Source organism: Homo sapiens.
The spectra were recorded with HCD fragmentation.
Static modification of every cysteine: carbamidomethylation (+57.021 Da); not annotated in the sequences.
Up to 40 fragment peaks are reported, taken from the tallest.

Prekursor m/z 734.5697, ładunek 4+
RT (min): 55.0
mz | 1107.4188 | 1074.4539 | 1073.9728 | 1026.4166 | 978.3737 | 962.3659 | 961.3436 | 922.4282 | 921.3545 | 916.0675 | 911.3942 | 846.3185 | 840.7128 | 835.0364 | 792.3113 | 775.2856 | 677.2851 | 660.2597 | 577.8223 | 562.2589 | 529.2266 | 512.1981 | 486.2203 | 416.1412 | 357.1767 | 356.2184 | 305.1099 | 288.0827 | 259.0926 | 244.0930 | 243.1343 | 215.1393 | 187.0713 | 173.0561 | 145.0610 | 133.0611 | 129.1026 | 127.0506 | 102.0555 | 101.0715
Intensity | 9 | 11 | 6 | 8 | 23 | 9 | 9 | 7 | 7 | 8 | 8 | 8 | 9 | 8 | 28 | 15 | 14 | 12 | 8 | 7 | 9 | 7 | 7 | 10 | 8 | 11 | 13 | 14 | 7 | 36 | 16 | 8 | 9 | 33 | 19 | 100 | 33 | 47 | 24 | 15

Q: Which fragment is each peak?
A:
mz,ion
133.06,y1+ +N
562.26,y5+
677.29,y6+ +D
792.31,y7+ +D
921.35,y8+ +E
978.37,y9+ +G
1107.42,y10+ +E
962.37,y17++
1026.42,y18++ +K
840.71,y22+++
173.06,b2+ +GD
288.08,b3+ +D
416.14,b4+ +Q
529.23,b5+ +L
911.39,b24+++
187.07,y2-NH3+
660.26,y6-NH3+
775.29,y7-NH3+
961.34,y9-NH3+
1074.45,y19-NH3++
512.20,b5-NH3+
145.06,a2+
215.14,int(LE-CO)
243.13,int(LE)
244.09,int(DQ)
259.09,int(EE)
356.22,int(LEL)
357.18,int(DQL)
486.22,int(DQLE)
101.07,imm. Q
102.06,imm. E

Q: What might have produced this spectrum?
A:
#1 GDDQLELIKDDEKEAEEGEDDRDSAN, 0.99

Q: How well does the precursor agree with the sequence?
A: Referenced to the computed m/z of 734.5694, the error is +0.4 ppm.

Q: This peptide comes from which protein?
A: Heterogeneous nuclear ribonucleoproteins C1/C2 (HNRNPC, P07910), residues 276 to 301.